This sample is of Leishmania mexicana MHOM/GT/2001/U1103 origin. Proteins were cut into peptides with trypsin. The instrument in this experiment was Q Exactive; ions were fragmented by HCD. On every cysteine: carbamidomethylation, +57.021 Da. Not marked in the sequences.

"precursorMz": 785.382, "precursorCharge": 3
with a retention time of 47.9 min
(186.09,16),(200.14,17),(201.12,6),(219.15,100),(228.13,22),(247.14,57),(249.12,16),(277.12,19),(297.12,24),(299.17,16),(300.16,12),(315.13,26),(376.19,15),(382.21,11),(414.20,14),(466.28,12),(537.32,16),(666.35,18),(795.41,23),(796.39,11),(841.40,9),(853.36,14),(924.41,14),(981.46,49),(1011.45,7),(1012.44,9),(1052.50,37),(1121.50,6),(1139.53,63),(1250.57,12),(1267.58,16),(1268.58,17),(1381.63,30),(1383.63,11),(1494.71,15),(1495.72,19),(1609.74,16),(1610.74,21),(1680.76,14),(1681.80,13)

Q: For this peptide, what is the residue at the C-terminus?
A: That is lysine (K).

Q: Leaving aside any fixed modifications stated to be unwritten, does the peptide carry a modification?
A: No modification to report.

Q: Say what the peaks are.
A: y3 +YRK = 466.28; y4 +A = 537.32; y5 +E = 666.35; y6 +E = 795.41; y8 +GE = 981.46; y9 +A = 1052.50; y10 +S = 1139.53; y11 +Q = 1267.58; y12 +N = 1381.63; y13 +L = 1494.71; y14 +D = 1609.74; y15 +A = 1680.76; b2 +VF = 247.14; b3 +E = 376.19; y11-NH3 = 1250.57; a2 = 219.15; AN internal = 186.09; NL-CO internal = 200.14; NL internal = 228.13; FE-CO internal = 249.12; FE internal = 277.12; EAN-H2O internal = 297.12; ANL internal = 299.17; LAD internal = 300.16; EAN internal = 315.13; NLAD internal = 414.20; y11 isotope = 1268.58; y13 isotope = 1495.72; y14 isotope = 1610.74

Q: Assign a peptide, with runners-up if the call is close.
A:
1. VFEANLADLNQSAGEEEAYRK: very high

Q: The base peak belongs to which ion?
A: m/z 219.15 corresponds to a2, i.e. the first 2 residues (VF), charge 1+, minus CO.

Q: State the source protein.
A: Small ribosomal subunit protein eS1 (LmxM_34_0400a_1, E8NHI0), residues 66 to 86.

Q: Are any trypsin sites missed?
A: The number of missed sites is 1: after R20.

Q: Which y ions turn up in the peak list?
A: y3, y4, y5, y6, y8, y9, y10, y11, y12, y13, y14 and y15.